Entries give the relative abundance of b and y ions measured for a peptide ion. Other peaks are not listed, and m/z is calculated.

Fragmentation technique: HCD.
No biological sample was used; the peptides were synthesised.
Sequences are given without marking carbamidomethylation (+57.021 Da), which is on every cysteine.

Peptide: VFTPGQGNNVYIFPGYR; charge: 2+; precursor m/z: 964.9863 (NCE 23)
175.119	1	y1
247.144	4	b2
348.192	5	b3
395.204	1	y3
492.257	24	y4
630.325	3	b6
639.325	24	y5
752.409	3	y6
791.394	100	y14++
841.918	33	y15++
915.452	10	y16++
915.472	10	y7
1014.500	6	b10
1177.564	3	b11
1242.627	1	y10
1290.648	8	b12
1299.648	4	y11
1437.716	6	b13
1581.781	6	y14

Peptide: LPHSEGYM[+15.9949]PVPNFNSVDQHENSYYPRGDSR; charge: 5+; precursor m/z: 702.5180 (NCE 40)
175.119	11	y1
211.144	3	b2
262.151	100	y2
344.180	2	y6++
348.203	5	b3
377.178	1	y3
392.685	2	b7++
425.712	2	y7++
434.199	15	y4
466.203	5	b8++
494.224	2	y12+++
507.244	1	y8++
550.760	3	y9++
564.278	3	b5
607.781	5	y10++
608.275	6	y15+++
621.299	6	b6
637.286	1	y16+++
672.302	8	y11++
687.353	2	y6
740.832	8	y12++
784.362	24	b7
804.861	12	y13++
850.417	2	y7
862.375	9	y14++
911.909	3	y15++
931.398	19	b8
955.425	5	y16++
1012.446	4	y17++
1083.489	4	b19++
1085.980	2	y18++
1100.512	1	y9
1143.002	2	y19++
1214.555	1	y10
1649.716	1	y28++

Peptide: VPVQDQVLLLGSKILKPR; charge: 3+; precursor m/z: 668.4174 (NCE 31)
175.119	26	y1
197.128	56	b2
272.172	8	y2
296.197	11	b3
377.769	6	y6++
400.267	10	y3
449.795	14	y8++
506.337	17	y9++
513.351	17	y4
562.879	14	y10++
619.421	10	y11++
626.435	17	y5
667.341	7	b6
732.985	12	y13++
766.409	11	b7
790.498	35	y14++
854.528	100	y15++
879.493	26	b8
898.583	40	y8
904.062	79	y16++
952.588	11	y17++
992.578	11	b9
1011.667	9	y9